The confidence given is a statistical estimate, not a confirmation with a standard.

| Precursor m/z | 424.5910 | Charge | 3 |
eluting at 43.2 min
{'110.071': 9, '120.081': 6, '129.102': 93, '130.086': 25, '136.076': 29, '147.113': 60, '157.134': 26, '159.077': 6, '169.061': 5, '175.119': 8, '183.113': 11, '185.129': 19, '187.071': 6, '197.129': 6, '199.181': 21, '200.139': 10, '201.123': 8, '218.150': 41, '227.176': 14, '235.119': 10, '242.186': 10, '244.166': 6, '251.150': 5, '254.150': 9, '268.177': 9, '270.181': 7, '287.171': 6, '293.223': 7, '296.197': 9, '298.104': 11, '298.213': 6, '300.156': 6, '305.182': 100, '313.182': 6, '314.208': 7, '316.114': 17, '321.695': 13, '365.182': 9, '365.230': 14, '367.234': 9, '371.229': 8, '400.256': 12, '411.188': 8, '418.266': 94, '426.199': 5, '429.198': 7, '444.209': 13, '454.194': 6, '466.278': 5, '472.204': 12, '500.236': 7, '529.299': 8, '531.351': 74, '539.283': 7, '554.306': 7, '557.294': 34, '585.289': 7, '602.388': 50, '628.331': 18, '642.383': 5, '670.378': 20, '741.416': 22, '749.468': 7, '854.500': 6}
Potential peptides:
1. LKEGELALLSAK, 99%
Modifications: none
Formula: C57H102N14O18
Calculated mass: 1270.7497 Da
Precursor mass error: +1.2 ppm
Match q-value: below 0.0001
What each peak is:
m/z 147.113: y1 +K
m/z 218.150: y2 +A
m/z 305.182: y3 +S
m/z 418.266: y4 +L
m/z 531.351: y5 +L
m/z 602.388: y6 +A
m/z 242.186: b2 +LK
m/z 371.229: b3 +E
m/z 557.294: b5 +GE
m/z 670.378: b6 +L
m/z 741.416: b7 +A
m/z 854.500: b8 +L
m/z 129.102: y1-H2O
m/z 130.086: y1-NH3
m/z 200.139: y2-H2O
m/z 201.123: y2-NH3
m/z 287.171: y3-H2O
m/z 400.256: y4-H2O
m/z 539.283: b5-H2O
m/z 529.299: a5
m/z 642.383: a6
m/z 157.134: LA-CO internal
m/z 159.077: SA internal
m/z 169.061: EG-H2O internal
m/z 185.129: LA internal
m/z 187.071: EG internal
m/z 199.181: LL-CO internal
m/z 227.176: LL internal
m/z 296.197: LLS-H2O internal
m/z 298.104: EGE-H2O internal
m/z 298.213: LAL internal
m/z 300.156: GEL internal
m/z 314.208: LLS internal
m/z 316.114: EGE internal
m/z 429.198: EGEL internal
m/z 444.209: KEGE internal

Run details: The study's record names Sulfurospirillum multivorans and Sulfurospirillum cavolei NBRC 109482. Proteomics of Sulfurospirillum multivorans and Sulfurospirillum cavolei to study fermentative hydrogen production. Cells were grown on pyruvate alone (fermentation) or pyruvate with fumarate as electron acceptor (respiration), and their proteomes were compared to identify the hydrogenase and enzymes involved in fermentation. Conditions of this sample: material: cells; extract: crude extract, short SDS gel cleanup. Proteolysis was carried out with trypsin. The fragmentation method was HCD, and the measurements were made on Orbitrap Fusion.